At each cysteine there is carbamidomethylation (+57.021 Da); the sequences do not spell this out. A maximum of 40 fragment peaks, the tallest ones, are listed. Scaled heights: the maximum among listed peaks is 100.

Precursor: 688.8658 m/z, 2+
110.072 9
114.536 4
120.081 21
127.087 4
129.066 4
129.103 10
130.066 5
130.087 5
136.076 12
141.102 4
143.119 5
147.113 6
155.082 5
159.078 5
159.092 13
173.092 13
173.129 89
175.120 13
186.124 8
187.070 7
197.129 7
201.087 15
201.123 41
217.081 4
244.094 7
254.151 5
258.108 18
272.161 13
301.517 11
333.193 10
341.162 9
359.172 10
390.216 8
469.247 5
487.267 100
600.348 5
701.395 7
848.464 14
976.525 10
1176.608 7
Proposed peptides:
1) SIAEGAFTIPGWK | 99%
Mods: none; Precursor mass error: +2.5 ppm; Explained intensity: 81%; Bond coverage: 10 of 12; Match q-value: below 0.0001; Observed mass: 1375.717 Da; Order not shown by the fragments: S1-I2, G5-A6
Peak labels: 147.113 = y1, 333.193 = y2, 390.216 = y3, 487.267 = y4, 600.348 = y5, 701.395 = y6, 848.464 = y7, 976.525 = y9, 1176.608 = y11, 201.123 = b2, 272.161 = b3, 129.103 = y1-H2O, 130.087 = y1-NH3, 254.151 = b3-H2O, 173.129 = a2, 127.087 = int PG-CO, 129.066 = int GA, 155.082 = int PG, 159.078 = int EG-CO, 173.092 = int AE-CO, 187.070 = int EG, 201.087 = int AE, 258.108 = int AEG, 341.162 = int PGW, 120.081 = Imm-F, 159.092 = Imm-W

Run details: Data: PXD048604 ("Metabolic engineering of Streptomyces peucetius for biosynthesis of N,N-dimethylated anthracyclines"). The sample material stems from Streptomyces peucetius subsp. caesius. The proteins underwent trypsin digestion. Acquisition: HCD on Q Exactive HF.